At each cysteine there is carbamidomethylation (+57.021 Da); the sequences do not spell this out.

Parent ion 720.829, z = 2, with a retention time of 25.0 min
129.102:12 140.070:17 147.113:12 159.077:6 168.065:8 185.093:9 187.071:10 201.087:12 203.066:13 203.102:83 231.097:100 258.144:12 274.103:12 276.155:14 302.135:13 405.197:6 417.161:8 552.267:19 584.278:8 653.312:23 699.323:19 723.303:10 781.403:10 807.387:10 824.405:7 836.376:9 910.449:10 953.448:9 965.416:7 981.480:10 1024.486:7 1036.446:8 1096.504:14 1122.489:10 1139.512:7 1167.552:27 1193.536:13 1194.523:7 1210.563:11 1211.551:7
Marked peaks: 129.102 [y1-18] | 147.113 [y1] | 258.144 [y2-18] | 274.103 [b2] | 276.155 [y2] | 405.197 [y3] | 552.267 [y4] | 584.278 [y10^2] | 653.312 [y5] | 781.403 [y6] | 910.449 [y7] | 981.480 [y8] | 1036.446 [b9] | 1096.504 [y9] | 1167.552 [y10]
Suggested sequence: [Carbamyl]-TEADAEKTFEEK, confident, 98%
Monoisotopic mass: 1439.6416 Da
Intensity explained: 32%
Observed mass: 1439.643 Da
Order not shown by the fragments: T1-E2

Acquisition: Sample organism: Homo sapiens. Recorded for this sample: strain: LoVo. The peptides come from proteins digested with trypsin. These are HCD spectra.